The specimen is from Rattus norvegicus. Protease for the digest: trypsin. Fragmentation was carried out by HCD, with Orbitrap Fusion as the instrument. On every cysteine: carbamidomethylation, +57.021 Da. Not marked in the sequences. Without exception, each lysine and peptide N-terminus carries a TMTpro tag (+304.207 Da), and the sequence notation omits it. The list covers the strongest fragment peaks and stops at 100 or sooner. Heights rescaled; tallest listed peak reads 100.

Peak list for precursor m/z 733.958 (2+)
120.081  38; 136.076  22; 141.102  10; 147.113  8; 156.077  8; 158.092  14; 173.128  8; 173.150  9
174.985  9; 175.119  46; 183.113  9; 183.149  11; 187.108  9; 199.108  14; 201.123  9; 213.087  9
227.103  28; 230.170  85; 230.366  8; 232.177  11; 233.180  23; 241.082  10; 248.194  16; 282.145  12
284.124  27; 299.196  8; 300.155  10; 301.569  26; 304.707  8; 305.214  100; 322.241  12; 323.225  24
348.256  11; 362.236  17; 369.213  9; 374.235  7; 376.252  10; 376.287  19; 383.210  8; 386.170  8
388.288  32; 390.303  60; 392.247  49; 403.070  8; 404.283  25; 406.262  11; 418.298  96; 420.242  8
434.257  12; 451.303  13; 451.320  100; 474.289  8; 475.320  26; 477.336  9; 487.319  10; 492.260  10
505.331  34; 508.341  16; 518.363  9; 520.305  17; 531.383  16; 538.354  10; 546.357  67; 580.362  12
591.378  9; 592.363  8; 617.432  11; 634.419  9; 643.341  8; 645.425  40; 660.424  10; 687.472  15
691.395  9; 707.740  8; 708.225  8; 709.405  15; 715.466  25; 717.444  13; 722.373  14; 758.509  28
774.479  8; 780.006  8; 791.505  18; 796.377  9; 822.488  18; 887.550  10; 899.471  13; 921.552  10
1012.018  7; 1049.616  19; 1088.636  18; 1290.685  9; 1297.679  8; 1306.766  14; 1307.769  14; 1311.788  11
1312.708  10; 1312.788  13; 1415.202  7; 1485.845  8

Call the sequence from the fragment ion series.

The precursor at m/z 733.958 with charge 2+ has a neutral mass of 1465.901 Da.

Take water plus a proton (19.018) as the start and read the y series from the C-terminus:
y1 451.320: +432.302 = K(+304.21)
y2 580.362: +129.042 = E
y3 709.405: +129.043 = E
y4 822.488: +113.083 = L/I
y5 921.552: +99.064 = V
y6 1049.616: +128.064 = Q
Mass difference, last y ion to MH+: 417.29 = L/I with the terminal +304.21

b ions, from the N-terminus, starting at a proton (1.007):
b1 418.298: +417.291 = L/I with the terminal +304.21
b2 546.357: +128.059 = Q
b3 645.425: +99.068 = V
b4 758.509: +113.084 = L/I
b5 887.550: +129.041 = E
What is left from the last b ion to MH+ less water: 561.35 = tentatively E + K(+304.21), order unknown

The spectrum is assigned to LQVLEEK, calculated mass 1465.900 Da. These steps cannot tell L from I.

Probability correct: 98%
What each peak is:
m/z 305.214: tag ion
m/z 390.303: a1
m/z 418.298: b1
m/z 451.320: y1
m/z 518.363: a2
m/z 546.357: b2
m/z 580.362: y2
m/z 617.432: a3
m/z 645.425: b3
m/z 691.395: y3-H2O
m/z 709.405: y3
m/z 758.509: b4
m/z 822.488: y4
m/z 887.550: b5
m/z 921.552: y5
m/z 1049.616: y6